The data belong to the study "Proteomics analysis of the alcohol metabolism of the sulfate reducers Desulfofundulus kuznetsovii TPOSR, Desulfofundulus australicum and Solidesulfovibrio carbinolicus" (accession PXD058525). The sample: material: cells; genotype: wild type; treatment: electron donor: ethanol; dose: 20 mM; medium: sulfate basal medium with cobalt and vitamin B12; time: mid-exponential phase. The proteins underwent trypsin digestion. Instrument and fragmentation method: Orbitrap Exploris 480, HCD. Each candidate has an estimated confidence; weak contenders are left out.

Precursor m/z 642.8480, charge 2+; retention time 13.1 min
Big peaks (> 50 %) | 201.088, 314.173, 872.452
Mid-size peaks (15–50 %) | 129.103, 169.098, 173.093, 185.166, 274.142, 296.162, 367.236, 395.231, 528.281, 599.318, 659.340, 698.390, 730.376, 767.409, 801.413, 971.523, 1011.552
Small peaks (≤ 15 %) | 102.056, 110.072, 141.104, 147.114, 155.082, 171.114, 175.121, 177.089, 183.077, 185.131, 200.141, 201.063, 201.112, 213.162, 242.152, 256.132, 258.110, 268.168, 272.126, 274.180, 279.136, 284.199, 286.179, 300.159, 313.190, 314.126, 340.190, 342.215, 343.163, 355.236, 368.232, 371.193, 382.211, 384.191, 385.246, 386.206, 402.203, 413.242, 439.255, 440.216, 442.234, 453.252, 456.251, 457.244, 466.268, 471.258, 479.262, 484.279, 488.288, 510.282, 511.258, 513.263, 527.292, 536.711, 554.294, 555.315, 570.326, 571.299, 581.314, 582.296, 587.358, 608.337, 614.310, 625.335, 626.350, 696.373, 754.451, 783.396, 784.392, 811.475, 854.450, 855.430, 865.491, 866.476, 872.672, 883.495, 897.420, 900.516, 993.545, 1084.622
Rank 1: EALVAAAKEQPAS - 0.99
Mods: none | Theoretical neutral mass: 1283.6721 Da | Matched intensity: 70% | Bond coverage: 10 of 12 | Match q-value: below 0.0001 | From protein: Orotate phosphoribosyltransferase (pyrE, A0A4P6HPZ9) | Protein positions: 185-197 | Precursor neutral mass: 1283.681 Da | Stretches of unproven order: E1-A2, A12-S13
Annotation:
- y9, 872.452
- b2, 201.088
- b3, 314.173
- y8, 801.413
- y3, 274.142
- y7, 730.376
- y10, 971.523
- b10, 1011.552
- y6, 659.340
- internal PA, 169.098
- a2, 173.093
- b3-H2O, 296.162
- internal LV-CO, 185.166
- b4-H2O, 395.231
- b4, 413.242
- b5, 484.279
- b5-H2O, 466.268
- b10-H2O, 993.545
- internal LV, 213.162
- internal AKEQ, 457.244
- b9, 883.495
- b2-H2O, 183.077
- internal KEQ, 386.206
- internal PA-CO, 141.104
- b6, 555.315
- a4, 385.246
- b9-H2O, 865.491
- internal AK, 200.141
- internal ALV, 284.199
- y3-H2O, 256.132
- y9-NH3, 855.430
- y4-H2O, 384.191
- b7, 626.350
- b12-H2O²⁺, 581.314
- y4, 402.203
- internal AAAK, 342.215
- internal AL, 185.131
- internal VA, 171.114
- internal VAA, 242.152
- y2, 177.089
- y8-NH3, 784.392
- internal EQ, 258.110
- internal ALVA, 355.236
- a3, 286.179
- a1, 102.056
- internal VAAA, 313.190
- b8, 754.451